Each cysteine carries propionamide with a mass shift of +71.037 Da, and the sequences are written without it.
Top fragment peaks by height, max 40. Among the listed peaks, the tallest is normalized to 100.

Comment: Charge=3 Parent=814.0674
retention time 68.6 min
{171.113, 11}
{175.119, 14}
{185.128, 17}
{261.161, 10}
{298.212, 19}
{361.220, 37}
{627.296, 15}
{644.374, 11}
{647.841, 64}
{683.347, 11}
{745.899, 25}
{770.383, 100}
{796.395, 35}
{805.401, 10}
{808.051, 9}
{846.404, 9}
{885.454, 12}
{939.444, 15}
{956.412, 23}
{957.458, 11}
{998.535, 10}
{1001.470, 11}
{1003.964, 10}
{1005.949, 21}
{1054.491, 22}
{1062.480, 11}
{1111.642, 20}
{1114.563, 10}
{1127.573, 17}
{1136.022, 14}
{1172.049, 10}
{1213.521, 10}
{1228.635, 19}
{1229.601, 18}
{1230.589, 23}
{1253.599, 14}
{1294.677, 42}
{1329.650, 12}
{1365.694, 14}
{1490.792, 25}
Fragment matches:
175.119  y1 +R
644.374  y6
1294.677  y12
647.841  y12++
1490.792  y14 +PV
745.899  y14++
808.051  precursor-H2O+++
Top candidate: GSSNTTECVPVPTSEHVAEIVGR - possible
Neutral mass: 2439.180 Da

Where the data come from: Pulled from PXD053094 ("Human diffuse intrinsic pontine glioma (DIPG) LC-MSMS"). The sample was obtained from Homo sapiens. Sample conditions: material: anti-Flag immunoprecipitate from whole-cell lysate; extract: Flag affinity pull-down, SDS-PAGE gel bands. For digestion, trypsin was used. How were the spectra acquired? On Q Exactive HF, using HCD.